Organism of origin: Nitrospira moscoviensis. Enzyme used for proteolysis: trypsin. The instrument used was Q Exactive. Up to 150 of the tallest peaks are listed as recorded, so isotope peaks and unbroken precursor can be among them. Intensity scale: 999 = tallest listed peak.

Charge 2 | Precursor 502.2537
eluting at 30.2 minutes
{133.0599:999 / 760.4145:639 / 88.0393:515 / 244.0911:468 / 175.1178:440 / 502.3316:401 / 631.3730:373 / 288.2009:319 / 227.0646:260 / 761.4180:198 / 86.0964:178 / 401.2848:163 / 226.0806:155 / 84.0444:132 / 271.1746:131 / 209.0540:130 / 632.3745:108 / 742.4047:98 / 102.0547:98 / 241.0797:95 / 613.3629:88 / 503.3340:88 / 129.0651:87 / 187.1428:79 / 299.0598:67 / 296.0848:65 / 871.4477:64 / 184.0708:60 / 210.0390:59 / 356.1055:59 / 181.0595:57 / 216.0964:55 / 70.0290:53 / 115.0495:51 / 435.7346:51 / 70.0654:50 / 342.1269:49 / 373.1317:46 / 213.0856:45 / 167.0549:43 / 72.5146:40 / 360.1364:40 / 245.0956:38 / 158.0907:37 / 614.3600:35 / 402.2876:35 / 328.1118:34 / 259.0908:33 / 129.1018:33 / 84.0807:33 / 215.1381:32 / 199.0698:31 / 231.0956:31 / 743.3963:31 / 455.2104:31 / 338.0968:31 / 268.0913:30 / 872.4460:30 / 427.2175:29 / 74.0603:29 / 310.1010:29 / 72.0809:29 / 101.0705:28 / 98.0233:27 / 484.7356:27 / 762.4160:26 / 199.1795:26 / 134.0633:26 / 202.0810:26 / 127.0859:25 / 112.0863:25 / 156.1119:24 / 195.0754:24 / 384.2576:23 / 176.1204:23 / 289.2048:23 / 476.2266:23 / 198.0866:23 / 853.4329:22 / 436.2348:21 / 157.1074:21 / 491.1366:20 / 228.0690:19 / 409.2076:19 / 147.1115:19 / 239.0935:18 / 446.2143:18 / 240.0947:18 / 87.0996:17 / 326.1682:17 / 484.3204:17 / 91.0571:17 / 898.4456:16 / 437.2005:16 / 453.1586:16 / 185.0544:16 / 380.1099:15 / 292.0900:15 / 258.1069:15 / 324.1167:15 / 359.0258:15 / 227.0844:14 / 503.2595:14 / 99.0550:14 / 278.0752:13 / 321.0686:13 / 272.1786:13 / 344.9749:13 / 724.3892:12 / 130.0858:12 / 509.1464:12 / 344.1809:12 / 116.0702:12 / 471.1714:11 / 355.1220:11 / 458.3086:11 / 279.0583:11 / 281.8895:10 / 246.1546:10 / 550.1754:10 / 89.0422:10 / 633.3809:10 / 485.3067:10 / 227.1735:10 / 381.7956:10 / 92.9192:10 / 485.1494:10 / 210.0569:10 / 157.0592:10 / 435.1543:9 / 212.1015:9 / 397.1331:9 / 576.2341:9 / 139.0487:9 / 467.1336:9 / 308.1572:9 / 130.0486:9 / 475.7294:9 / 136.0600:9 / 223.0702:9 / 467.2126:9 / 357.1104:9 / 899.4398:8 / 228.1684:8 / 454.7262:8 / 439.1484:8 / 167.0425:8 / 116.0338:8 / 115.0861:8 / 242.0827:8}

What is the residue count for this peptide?
Length: 8 residues.

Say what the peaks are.
74.0603	immonium T
84.0444	immonium E-18
86.0964	immonium L/I
87.0996	immonium L/I 13C
88.0393	a1
89.0422	a1 13C
101.0705	immonium Q
102.0547	immonium E
112.0863	immonium R-17
157.1074	y1-18
158.0907	y1-17
175.1178	y1
176.1204	y1 13C
187.1428	TI-28 internal
199.1795	IL-28 internal
213.0856	ET-18 internal
215.1381	TI internal
216.0964	a2
226.0806	b2-18
227.0646	b2-17
227.0844	b2-18 13C
227.1735	IL internal
228.0690	b2-17 13C
231.0956	ET internal
240.0947	QE-18 internal
241.0797	EE-18 internal
242.0827	EE-18 internal 13C
244.0911	b2
245.0956	b2 13C
258.1069	QE internal
259.0908	EE internal
271.1746	y2-17
272.1786	y2-17 13C
288.2009	y2
289.2048	y2 13C
326.1682	ETI-18 internal
342.1269	EET-18 internal
344.1809	ETI internal
355.1220	b3-18
356.1055	b3-17
357.1104	b3-17 13C
360.1364	EET internal
373.1317	b3
384.2576	y3-17
401.2848	y3
402.2876	y3 13C
435.7346	y7-18(2+)
436.2348	y7-18(2+) 13C
484.3204	y4-18
485.1494	b4-17
485.3067	y4-17
613.3629	y5-18
631.3730	y5
632.3745	y5 13C
633.3809	y5 13C2
742.4047	y6-18
760.4145	y6
761.4180	y6 13C
762.4160	y6 13C2
871.4477	y7-17
872.4460	y7-17 13C

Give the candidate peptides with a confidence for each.
  DQEETILR	0.99

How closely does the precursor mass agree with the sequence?
With a calculated m/z of 502.2564, the error comes to -5.3 ppm.